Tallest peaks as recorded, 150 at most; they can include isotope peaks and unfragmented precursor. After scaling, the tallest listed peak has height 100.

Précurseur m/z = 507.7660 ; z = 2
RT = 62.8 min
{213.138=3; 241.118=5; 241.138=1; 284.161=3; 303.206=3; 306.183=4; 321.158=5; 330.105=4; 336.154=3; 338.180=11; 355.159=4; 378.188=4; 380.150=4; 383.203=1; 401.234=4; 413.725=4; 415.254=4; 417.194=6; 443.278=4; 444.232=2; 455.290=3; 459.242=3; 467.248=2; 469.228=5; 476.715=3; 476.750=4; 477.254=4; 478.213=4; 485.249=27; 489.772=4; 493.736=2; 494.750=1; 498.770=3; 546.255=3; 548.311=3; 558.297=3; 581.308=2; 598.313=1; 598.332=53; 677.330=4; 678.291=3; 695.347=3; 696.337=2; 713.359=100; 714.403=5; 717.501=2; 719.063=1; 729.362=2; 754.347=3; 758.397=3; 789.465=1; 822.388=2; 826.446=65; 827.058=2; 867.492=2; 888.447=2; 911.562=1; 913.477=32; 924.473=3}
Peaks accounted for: 338.180 y2+, 485.249 y3+, 598.332 y4+, 713.359 y5+, 826.446 y6+, 413.725 y6++, 913.477 y7+, 417.194 b4+, 321.158 y2-NH3+, 581.308 y4-NH3+, 695.347 y5-H2O+, 696.337 y5-NH3+, 284.161 b3-H2O+
Candidate: TSLDLFYR - 0.99
Modifications: none; Monoisotopic mass: 1013.5182 Da; Error: -0.7 ppm; Measured neutral mass: 1013.517 Da; Residues the ladder does not order: Y7-R8

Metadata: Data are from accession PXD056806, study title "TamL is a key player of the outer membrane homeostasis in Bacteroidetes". The sample derives from Flavobacterium johnsoniae. Sample conditions: medium: CYE medium. Enzymatic digestion was performed using trypsin. Which instrument? timsTOF Pro.